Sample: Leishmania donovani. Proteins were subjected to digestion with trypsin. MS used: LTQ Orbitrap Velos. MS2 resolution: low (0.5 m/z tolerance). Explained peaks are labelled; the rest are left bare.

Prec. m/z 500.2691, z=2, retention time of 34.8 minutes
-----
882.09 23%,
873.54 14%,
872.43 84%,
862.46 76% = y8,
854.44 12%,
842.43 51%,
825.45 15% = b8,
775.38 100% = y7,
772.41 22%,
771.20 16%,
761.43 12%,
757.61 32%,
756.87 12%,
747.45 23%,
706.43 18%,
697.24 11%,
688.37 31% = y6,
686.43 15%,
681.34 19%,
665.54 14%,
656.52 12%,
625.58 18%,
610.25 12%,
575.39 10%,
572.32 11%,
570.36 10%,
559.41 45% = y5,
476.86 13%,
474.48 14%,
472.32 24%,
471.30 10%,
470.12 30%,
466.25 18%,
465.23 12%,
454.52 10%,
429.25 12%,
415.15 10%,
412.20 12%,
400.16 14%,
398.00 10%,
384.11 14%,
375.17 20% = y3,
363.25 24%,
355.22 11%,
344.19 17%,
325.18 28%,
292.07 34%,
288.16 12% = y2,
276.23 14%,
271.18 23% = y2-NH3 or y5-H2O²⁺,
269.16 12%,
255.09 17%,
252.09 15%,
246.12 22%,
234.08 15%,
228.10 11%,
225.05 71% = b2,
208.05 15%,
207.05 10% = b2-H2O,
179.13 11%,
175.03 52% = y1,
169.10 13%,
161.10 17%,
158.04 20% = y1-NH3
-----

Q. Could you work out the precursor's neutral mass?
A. The value is 998.524 Da, the product of (m/z − 1.00728) and 2.

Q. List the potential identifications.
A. HSSEAISLR
Confidence in the match: almost certain, 99%

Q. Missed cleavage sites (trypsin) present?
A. Missed sites: 0.

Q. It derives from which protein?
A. Stomatin-like_protein/GeneDB:LmjF.05.1040 (LDHU3_05.1160, A0A6J8F306), residues 294 to 302.

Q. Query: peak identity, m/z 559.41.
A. At m/z 559.41: y5, corresponding to the last 5 residues (AISLR), charge 1+.

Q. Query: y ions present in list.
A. y1, y2, y3, y5, y6, y7 and y8.